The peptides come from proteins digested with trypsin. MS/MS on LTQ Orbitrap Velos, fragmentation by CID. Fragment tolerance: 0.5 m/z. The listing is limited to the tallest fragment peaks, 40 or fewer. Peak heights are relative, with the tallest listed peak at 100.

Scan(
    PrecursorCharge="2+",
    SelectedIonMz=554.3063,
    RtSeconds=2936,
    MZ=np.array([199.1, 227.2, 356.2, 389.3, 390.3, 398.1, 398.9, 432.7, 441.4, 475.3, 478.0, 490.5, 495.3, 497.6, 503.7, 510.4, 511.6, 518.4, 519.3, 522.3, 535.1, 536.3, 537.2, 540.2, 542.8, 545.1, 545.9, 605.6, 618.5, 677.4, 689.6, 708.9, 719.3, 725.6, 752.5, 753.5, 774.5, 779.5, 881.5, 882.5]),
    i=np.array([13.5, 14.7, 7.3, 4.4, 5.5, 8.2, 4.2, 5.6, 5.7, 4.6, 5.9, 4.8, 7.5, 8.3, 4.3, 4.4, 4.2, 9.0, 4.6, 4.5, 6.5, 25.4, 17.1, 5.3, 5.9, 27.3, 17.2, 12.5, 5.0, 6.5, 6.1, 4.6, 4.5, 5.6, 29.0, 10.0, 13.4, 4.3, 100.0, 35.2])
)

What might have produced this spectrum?
IIEFDTTLR (confidence 99%)

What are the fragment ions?
389.3 y3, 490.5 y4, 752.5 y6, 881.5 y7, 441.4 y7++, 227.2 b2, 356.2 b3, 719.3 b6, 199.1 a2, 753.5 y6 isotope, 882.5 y7 isotope

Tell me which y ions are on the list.
y3, y4, y6 and y7.

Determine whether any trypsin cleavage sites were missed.
The peptide contains none.

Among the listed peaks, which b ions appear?
b2, b3 and b6.

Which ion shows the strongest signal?
What appears at m/z 881.5 is y7, namely the last 7 residues (EFDTTLR), charge 1+.